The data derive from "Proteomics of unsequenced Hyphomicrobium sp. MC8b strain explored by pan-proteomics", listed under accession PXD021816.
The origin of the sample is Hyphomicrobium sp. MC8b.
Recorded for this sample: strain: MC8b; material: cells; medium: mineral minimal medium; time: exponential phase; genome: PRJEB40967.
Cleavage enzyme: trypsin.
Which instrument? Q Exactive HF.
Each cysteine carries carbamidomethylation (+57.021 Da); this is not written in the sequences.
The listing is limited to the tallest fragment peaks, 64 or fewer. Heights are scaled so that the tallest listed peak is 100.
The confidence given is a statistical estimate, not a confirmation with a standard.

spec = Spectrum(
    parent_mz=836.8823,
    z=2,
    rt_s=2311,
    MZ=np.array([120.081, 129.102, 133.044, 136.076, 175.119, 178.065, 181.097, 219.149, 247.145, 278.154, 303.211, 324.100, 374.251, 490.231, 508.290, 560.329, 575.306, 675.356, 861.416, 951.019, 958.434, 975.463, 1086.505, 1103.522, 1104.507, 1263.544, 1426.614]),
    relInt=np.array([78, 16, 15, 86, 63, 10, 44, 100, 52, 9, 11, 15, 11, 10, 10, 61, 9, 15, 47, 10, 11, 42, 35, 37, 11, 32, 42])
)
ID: FVYCQNGEDWAKR [99%]
Modified residues: only the fixed ones | Calculated monoisotopic mass: 1671.7464 Da | Precursor mass error: +2.2 ppm | Explained intensity: 85% | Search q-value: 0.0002 | Source protein: DEAD-box ATP-dependent RNA helicase RhpA (HYPDE_35323, N0BE01) | Precursor neutral mass: 1671.750 Da | Stretches of unproven order: F1-V2, G7-E8
Annotation: {"120.081": "immonium F", "133.044": "immonium C(cam)", "136.076": "immonium Y", "175.119": "y1+", "219.149": "a2+", "247.145": "b2+", "303.211": "y2+", "324.100": "int YC", "374.251": "y3+", "560.329": "y4+", "675.356": "y5+", "861.416": "y7+", "958.434": "y8-NH3+", "975.463": "y8+", "1086.505": "y9-NH3+", "1103.522": "y9+", "1263.544": "y10+", "1426.614": "y11+"}